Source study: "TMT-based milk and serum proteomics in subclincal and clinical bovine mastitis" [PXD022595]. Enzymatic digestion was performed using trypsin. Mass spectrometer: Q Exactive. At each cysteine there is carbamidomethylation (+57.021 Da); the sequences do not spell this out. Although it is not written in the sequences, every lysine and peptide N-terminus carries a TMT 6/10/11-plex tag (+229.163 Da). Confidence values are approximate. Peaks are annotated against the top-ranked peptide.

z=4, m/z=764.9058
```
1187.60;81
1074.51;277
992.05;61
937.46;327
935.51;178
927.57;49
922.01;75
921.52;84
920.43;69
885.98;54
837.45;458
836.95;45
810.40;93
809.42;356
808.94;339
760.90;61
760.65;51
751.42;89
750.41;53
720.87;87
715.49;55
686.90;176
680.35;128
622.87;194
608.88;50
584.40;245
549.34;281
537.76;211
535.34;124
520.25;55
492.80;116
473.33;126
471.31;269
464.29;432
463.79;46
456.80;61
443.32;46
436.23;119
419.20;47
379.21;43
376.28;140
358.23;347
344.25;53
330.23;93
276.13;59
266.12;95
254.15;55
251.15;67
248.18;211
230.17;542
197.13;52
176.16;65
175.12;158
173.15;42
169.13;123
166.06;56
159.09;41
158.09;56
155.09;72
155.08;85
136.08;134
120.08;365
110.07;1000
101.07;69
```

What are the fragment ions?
{"y1 +R": 175.12, "y3 +GF": 379.21, "y4 +G": 436.23, "y6 +MI": 680.35, "y8 +QE": 937.46, "y9 +H": 1074.51, "y9^2": 537.76, "y10 +I": 1187.60, "y13^2 +GPV": 720.87, "b1 +Q": 358.23, "b2 +K": 715.49, "b4 +PD": 927.57, "b4^2": 464.29, "b5^2 +G": 492.80, "b6^2 +I": 549.34, "b7^2 +F": 622.87, "b8^2 +Q": 686.90, "b9^2 +E": 751.42, "b10^2 +D": 808.94, "b11^2 +G": 837.45, "b12^2 +P": 885.98, "b13^2 +V": 935.51, "b14^2 +I": 992.05, "y1-NH3": 158.09, "y4-NH3": 419.20, "y8-NH3": 920.43, "a1": 330.23, "prec-NH3^4": 760.65, "GP internal": 155.08, "PV-CO internal": 169.13, "PV internal": 197.13, "IH internal": 251.15, "GPV internal": 254.15, "HQ internal": 266.12, "FQ internal": 276.13, "Q immonium": 101.07, "H immonium": 110.07, "F immonium": 120.08, "cleaved tag": 230.17, "prec-NH3^4 13C": 760.90}

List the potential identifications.
1. QKPDGIFQEDGPVIHQEMIGGFR (confident)

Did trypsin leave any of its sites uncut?
No missed cleavages.

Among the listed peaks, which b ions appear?
b1, b2, b4, b5, b6, b7, b8, b9, b10, b11, b12, b13 and b14.

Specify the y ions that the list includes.
y1, y3, y4, y6, y8, y9, y10 and y13.

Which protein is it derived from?
Complement C3 (C3, Q2UVX4), residues 1111 to 1133 (not unique: other genes encoding it, 1).